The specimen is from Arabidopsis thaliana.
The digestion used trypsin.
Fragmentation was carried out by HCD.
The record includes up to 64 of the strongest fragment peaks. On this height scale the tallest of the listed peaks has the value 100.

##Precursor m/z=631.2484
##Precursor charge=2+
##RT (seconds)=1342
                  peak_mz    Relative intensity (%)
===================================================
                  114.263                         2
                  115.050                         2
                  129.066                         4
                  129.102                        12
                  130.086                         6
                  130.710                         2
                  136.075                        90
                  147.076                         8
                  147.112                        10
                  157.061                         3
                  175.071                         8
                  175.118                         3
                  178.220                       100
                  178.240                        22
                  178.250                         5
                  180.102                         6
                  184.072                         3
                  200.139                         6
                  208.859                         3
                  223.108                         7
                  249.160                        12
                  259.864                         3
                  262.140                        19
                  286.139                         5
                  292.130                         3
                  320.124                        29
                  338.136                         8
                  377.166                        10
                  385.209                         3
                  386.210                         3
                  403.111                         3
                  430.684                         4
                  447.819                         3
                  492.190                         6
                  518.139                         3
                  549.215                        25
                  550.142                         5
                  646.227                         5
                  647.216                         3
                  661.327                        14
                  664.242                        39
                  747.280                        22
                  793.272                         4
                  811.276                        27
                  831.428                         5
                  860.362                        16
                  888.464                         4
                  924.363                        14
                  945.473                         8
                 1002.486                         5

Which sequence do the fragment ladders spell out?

Precursor: m/z 631.2484; charge: 2+; neutral mass: 1260.482 Da.

y ladder, starting at 19.018 for water plus a proton, read from the C-terminus:
y1 147.112: +128.094 = K
y2 262.140: +115.028 = D
y3 377.166: +115.026 = D
y4 492.190: +115.024 = D
y5 549.215: +57.025 = G
y6 664.242: +115.027 = perhaps D
y7 811.276: +147.034 = M(+15.99)
y8 924.363: +113.087 = L/I
From the end of the y ladder to the whole peptide (MH+): 337.13 = a gap, left open

b ladder, starting at 1.007 for a proton, read from the N-terminus:
b2 175.071: +174.064 = perhaps S + S
b3 338.136: +163.065 = Y

Partial sequence: [174.064]YLM(ox)[115.027]GDDDK. L = Leu or Ile.

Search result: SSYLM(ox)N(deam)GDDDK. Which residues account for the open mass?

174.064: SS, 174.064 by calculation
115.027: N(deam), 115.027 by calculation
The peptide's calculated mass is 1260.482 Da.

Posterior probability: 0.99
Peaks accounted for: y1-H2O = 129.10, y1-NH3 = 130.09, imm Y = 136.08, a2 = 147.08, y1 = 147.11, b2-H2O = 157.06, b2 = 175.07, y2 = 262.14, b3-H2O = 320.12, b3 = 338.14, y3 = 377.17, int. N(deam)GDD = 403.11, y4 = 492.19, y5 = 549.22, y6-H2O = 646.23, y6-NH3 = 647.22, y6 = 664.24, y7-CH4SO = 747.28, y7-H2O = 793.27, y7 = 811.28, y8-CH4SO = 860.36, y8 = 924.36